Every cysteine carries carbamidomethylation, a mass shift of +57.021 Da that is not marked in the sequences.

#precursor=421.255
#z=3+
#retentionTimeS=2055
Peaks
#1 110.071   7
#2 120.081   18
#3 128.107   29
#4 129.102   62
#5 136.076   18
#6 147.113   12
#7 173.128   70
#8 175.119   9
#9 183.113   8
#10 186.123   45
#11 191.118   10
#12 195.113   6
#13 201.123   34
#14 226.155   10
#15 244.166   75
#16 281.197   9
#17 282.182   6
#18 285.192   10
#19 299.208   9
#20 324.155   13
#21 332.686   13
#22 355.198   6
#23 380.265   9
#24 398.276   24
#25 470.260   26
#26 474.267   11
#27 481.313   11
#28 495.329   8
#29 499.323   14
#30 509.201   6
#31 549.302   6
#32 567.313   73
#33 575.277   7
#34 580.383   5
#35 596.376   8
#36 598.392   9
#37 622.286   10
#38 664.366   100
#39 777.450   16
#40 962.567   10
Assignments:
m/z 147.11: y1
m/z 244.17: y2
m/z 470.26: y4
m/z 567.31: y5
m/z 664.37: y6
m/z 332.69: y6^2
m/z 777.45: y7
m/z 962.57: y9
m/z 201.12: b2
m/z 598.39: b6
m/z 129.10: y1-18
m/z 226.16: y2-18
m/z 355.20: y3-18
m/z 549.30: y5-18
m/z 183.11: b2-18
m/z 282.18: b3-18
m/z 580.38: b6-18
m/z 173.13: a2
m/z 186.12: int. GK
m/z 195.11: int. PP
m/z 285.19: int. VGK
m/z 299.21: int. GKL
m/z 324.16: int. PPE
m/z 398.28: int. VGKL
Leading candidate: VTVGKLPPPEPK
Match confidence: 0.99
Bonds covered: 8 of 11

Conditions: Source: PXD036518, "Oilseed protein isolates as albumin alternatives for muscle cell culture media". Alkaline extraction (pH 12.5), acid precipitation (pH 4.5), resolubilization at pH 7.2, 3 kDa ultrafiltration; DTT/IAA, S-trap trypsin digestion; nanoLC C18 100-min gradient, Orbitrap Exploris 480 DDA. Recorded for this sample: organism: Brassica napus; material: rapeseed protein isolate; extract: alkaline extraction, acid precipitation, soluble at pH 7.2, ultrafiltration 3 kDa. Enzymatic digestion was performed using trypsin. How were the spectra acquired? On Orbitrap Exploris 480, using HCD.